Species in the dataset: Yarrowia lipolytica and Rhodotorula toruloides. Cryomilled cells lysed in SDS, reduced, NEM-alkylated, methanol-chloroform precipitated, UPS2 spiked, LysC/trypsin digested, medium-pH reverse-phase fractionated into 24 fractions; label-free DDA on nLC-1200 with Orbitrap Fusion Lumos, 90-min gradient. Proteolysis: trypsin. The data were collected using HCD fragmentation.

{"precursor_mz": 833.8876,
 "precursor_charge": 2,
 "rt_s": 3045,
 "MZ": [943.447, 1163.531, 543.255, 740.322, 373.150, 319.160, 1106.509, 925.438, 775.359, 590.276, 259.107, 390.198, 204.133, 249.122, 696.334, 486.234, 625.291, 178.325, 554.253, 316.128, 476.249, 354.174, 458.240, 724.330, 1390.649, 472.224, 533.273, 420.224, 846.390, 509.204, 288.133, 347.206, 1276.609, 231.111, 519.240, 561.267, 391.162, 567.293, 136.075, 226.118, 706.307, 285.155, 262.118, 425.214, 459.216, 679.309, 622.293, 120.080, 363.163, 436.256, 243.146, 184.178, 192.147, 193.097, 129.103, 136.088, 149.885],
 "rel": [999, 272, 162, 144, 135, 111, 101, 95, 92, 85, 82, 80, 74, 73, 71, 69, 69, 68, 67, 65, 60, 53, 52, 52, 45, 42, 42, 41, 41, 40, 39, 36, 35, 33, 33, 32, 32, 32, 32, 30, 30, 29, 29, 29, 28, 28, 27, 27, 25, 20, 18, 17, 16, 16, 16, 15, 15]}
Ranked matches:
- EFGGLGYPAGQAEAN(+0.98)GK [0.99]
Elemental formula: C73H107N19O26; Error: -1.7 ppm; Explained intensity: 79%; Precursor neutral mass: 1665.761 Da
Annotation:
y10	943.447
y12	1163.531
b6-H2O	543.255
b4-H2O	373.150
y3	319.160
y11	1106.509
y10-H2O	925.438
y8	775.359
y6	590.276
b2-H2O	259.107
y4	390.198
y2	204.133
a2	249.122
a7	696.334
b5-H2O	486.234
int. PAGQAE	554.253
b3-H2O	316.128
int. PAGQ	354.174
b7	724.330
y15	1390.649
y10++	472.224
a6	533.273
y9	846.390
y13	1276.609
y5	519.240
b6	561.267
b4	391.162
imm(Y)	136.075
int. PAG	226.118
int. GGLG	285.155
int. FGG	262.118
int. PAGQA	425.214
imm(F)	120.080
a4	363.163
y1-H2O	129.103